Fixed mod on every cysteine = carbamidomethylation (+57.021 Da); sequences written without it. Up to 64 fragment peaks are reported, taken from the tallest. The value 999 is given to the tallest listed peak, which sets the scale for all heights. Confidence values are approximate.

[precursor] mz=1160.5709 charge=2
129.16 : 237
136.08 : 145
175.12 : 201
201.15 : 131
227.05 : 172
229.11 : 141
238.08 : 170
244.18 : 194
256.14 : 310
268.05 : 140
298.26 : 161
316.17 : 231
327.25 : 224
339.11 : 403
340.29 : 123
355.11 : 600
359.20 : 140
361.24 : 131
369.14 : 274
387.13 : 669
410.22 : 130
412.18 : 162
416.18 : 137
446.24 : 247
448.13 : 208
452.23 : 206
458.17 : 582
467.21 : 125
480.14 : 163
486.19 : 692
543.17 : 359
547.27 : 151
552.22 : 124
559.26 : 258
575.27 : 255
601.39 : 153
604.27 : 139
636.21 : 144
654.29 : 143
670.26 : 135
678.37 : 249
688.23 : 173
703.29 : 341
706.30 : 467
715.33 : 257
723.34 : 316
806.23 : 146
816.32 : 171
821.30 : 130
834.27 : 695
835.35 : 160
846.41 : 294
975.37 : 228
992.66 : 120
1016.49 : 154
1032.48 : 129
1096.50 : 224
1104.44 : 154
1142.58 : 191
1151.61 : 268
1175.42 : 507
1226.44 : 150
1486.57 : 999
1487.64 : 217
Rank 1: MPSAVGYQPTLAEEMGVLQE[Methyl]R (prob. 0.85)
Calculated mass: 2319.1239 Da | Cleavages seen: 16 of 20 | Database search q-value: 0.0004 | Residues the ladder does not order: M1-P2, P9-T10, G16-V17, Q19-E20
Explained peaks: y1 (175.12); y3 (446.24); y4 (559.26); y6 (715.33); y7 (846.41); y8 (975.37); y9 (1104.44); y10 (1175.42); y13 (1486.57); b2 (229.11); b3 (316.17); b4 (387.13); b5 (486.19); b6 (543.17); b7 (706.30); b8 (834.27); b10 (1032.48); b4-H2O (369.14); b7-H2O (688.23); b8-H2O (816.32); a2 (201.15); a4 (359.20); a5 (458.17); a7 (678.37); parent-H2O^2 (1151.61); imm Y (136.08); b8 13C (835.35); y13 13C (1487.64)

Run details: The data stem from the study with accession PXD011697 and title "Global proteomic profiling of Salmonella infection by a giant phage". The material is from Salmonella phage SPN3US. Experimental condition: material: cells; medium: M9CA medium with glucose. Protease used: trypsin. The experiment used Orbitrap Fusion Lumos as its mass spectrometer. Expect fragment mass errors of up to 0.5 m/z.